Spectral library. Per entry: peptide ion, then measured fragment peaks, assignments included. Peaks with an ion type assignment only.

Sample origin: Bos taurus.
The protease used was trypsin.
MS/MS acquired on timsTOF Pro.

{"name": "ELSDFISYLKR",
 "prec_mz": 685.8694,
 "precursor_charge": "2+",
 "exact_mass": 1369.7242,
 "MZ": [564.266,564.810,574.252,579.359,592.264,666.390,676.863,779.477,926.536,1041.576,1128.608,1241.689,1370.733],
 "i": [34,38,13,23,28,108,135,68,36,17,81,35,1000],
 "annotation": ["a5","y9++","b5-H2O","y4","b5","y5","parent-H2O++","y6","y7","y8","y9","y10","parent"]}
Conf.: confident, 99%